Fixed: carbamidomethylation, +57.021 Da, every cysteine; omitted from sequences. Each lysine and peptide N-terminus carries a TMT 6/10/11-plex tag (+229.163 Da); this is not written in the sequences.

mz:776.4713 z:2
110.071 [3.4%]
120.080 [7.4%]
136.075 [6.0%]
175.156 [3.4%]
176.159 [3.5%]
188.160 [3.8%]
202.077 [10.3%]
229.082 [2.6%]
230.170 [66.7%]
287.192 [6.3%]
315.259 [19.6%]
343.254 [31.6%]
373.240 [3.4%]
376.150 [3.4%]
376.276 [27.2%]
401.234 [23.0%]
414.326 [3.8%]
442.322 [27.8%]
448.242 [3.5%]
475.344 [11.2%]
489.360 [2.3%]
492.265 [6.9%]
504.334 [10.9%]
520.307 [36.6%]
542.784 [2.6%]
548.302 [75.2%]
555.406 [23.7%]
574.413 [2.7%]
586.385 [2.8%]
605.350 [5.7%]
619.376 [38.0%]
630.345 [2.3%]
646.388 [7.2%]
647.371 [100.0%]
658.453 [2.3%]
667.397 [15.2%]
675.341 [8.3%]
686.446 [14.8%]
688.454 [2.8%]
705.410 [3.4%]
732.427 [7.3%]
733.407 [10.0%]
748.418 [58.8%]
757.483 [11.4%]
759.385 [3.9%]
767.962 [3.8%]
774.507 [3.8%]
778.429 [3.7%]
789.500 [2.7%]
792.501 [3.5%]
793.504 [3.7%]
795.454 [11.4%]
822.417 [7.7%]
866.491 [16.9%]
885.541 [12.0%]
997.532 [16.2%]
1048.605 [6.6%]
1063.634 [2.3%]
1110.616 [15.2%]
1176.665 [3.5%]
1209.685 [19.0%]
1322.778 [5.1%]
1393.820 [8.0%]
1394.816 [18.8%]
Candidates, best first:
1. IVLMAQYQK (prob. 99%)
Modified residues: only the fixed ones | Molecular formula: C66[13C]8H124N14[15N]2O17S | Monoisotopic mass: 1550.9260 Da | Mass error: +1.3 ppm | Bonds covered: 8 of 8 | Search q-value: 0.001 | Precursor neutral mass: 1550.928 Da
Matched peaks: 230.170: intact tag; 343.254: b1; 442.322: b2; 376.276: y1; 555.406: b3; 315.259: a1; 1209.685: y8; 866.491: y5; 997.532: y6; 667.397: y3; 1110.616: y7; 686.446: b4; 885.541: b6; 757.483: b5; 795.454: y4; 504.334: y2; 1048.605: b7; 136.075: imm(Y); 605.350: y8 2+; 414.326: a2; 767.962: precursor-NH3 2+; 778.429: y4-NH3; 1176.665: b8; 658.453: a4

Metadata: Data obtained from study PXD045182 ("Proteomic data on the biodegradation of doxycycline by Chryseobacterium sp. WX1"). The sample was obtained from Chryseobacterium sp. P567. Recorded for this sample: strain: WX1; material: cells; time: 24 h; medium: doxycycline degradation medium. Digestion enzyme: trypsin. The mass spectrometer used was Orbitrap Exploris 480, with HCD as the fragmentation method.